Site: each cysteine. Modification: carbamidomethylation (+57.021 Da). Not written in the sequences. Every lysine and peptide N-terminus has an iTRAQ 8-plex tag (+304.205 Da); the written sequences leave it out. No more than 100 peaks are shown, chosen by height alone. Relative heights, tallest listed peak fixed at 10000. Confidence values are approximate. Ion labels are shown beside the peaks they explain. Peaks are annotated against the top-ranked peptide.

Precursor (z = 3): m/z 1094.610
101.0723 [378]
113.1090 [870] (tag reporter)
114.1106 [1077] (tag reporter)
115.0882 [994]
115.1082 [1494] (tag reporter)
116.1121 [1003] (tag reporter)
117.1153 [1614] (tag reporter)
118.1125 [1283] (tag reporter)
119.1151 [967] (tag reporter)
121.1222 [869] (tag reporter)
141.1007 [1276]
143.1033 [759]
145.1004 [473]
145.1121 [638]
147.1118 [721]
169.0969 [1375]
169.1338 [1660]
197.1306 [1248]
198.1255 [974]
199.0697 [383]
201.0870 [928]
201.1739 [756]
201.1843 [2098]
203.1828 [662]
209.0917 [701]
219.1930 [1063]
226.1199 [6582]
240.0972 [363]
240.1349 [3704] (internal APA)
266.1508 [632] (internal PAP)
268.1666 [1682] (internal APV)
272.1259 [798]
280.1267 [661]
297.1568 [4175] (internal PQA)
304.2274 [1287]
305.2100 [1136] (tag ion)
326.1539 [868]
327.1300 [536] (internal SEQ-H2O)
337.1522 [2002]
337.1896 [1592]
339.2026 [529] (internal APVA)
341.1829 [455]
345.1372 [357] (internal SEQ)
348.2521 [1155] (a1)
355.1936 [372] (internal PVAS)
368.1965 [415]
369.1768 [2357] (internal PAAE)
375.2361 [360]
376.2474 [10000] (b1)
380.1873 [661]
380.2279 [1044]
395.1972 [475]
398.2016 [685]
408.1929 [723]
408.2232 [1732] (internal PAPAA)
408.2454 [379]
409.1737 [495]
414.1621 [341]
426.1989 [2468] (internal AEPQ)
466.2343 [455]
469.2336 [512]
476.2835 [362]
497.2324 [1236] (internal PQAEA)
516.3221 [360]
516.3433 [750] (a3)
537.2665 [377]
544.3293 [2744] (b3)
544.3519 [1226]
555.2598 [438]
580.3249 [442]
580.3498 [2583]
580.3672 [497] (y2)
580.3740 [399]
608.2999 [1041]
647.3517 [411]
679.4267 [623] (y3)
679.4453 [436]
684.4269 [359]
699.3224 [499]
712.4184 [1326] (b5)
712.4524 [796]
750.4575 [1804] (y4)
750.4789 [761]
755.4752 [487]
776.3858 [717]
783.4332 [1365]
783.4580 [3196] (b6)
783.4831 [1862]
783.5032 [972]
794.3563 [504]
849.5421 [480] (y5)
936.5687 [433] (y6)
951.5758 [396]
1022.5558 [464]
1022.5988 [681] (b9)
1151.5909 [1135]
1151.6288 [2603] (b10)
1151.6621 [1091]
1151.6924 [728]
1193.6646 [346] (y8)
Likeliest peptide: APAPAAPAAEPQAEAPVASSEQSVAVKE
Assignment confidence: 0.90
Not ruled out: none in contention
Modifications: only the fixed ones
Calculated monoisotopic mass: 3280.7401 Da
Intensity explained: 49%
Backbone bonds with an ion: 12 of 27
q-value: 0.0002
Taxon: Rattus norvegicus
Neutral mass: 3280.808 Da

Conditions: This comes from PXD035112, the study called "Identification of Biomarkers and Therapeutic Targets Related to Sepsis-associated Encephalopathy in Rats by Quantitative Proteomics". Sample from Rattus norvegicus. The digesting enzyme was trypsin. The instrument was TripleTOF 5600.